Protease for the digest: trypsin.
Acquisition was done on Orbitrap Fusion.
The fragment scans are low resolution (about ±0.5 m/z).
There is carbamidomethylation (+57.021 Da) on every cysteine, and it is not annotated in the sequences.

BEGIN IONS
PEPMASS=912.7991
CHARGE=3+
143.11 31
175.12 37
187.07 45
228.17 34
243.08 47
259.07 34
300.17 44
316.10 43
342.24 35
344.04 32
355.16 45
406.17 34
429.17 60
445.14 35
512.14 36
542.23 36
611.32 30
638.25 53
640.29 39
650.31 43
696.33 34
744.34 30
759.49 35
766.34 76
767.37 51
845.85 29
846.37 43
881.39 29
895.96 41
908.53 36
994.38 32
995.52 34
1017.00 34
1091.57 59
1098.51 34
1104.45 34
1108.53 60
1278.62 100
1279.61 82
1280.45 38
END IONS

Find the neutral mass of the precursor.
2735.375 Da, calculated as (m/z − 1.00728) × 3.

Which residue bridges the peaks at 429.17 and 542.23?
The match is leucine or isoleucine (L/I): gap 113.06, residue mass 113.08.

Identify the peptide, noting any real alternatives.
1. LGEELYLEVANNLGLNIDKFNSDR: 99%

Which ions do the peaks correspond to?
ion	m/z
y1	175.12
y5	638.25
y6	766.34
y7	881.39
y8	994.38
y9	1108.53
y10++	611.32
y11	1278.62
y12++	696.33
y15++	846.37
y16++	895.96
y18++	1017.00
y19++	1098.51
b3	300.17
b4	429.17
b5	542.23
y13-H2O++	744.34
a2	143.11
y17+++ or y11++	640.29
y11 13C	1279.61

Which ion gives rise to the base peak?
m/z 1278.62 is due to y11, that is, the last 11 residues (GLNIDKFNSDR), charge 1+.